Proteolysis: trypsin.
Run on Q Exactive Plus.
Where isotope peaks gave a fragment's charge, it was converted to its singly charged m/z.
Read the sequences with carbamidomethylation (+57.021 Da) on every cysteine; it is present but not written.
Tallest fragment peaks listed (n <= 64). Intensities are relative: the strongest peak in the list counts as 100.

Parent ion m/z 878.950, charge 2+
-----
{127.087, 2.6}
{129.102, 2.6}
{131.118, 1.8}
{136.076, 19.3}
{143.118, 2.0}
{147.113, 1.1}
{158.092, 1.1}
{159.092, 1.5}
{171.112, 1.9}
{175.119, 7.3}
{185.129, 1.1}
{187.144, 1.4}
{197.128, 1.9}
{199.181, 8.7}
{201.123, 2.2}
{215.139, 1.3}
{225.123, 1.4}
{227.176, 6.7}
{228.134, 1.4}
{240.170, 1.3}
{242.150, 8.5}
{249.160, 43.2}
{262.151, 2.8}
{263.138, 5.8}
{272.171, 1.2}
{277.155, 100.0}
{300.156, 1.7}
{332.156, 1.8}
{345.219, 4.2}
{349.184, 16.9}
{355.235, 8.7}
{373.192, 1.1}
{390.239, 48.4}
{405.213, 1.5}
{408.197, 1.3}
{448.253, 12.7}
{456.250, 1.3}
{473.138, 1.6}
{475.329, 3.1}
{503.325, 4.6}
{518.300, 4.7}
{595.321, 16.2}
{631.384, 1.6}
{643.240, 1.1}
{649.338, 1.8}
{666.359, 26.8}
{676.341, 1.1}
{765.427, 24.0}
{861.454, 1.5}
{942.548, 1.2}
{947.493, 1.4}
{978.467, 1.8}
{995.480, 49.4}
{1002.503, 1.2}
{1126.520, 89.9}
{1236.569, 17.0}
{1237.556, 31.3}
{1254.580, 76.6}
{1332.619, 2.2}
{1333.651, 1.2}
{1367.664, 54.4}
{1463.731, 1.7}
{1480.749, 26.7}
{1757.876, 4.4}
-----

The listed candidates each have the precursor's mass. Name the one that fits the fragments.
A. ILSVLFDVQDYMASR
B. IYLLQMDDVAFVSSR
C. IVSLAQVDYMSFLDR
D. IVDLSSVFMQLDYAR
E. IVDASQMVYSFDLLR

B (IYLLQMDDVAFVSSR). Matched b and y ions stand at 3 for A, 16 for B, 1 for C, 2 for D and 1 for E.

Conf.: 99%
Ions assigned: 175.119 y1 | 262.151 y2 | 349.184 y3 | 448.253 y4 | 595.321 y5 | 666.359 y6 | 765.427 y7 | 995.480 y9 | 1126.520 y10 | 1254.580 y11 | 1367.664 y12 | 1480.749 y13 | 277.155 b2 | 390.239 b3 | 503.325 b4 | 631.384 b5 | 158.092 y1-NH3 | 332.156 y3-NH3 | 649.338 y6-NH3 | 1236.569 y11-H2O | 1237.556 y11-NH3 | 1463.731 y13-NH3 | 249.160 a2 | 475.329 a4 | 143.118 int VA-CO | 171.112 int VA | 199.181 int LL-CO | 227.176 int LL | 242.150 int LQ | 355.235 int LLQ | 373.192 int LQM | 405.213 int AFVS | 518.300 int YLLQ | 136.076 immonium Y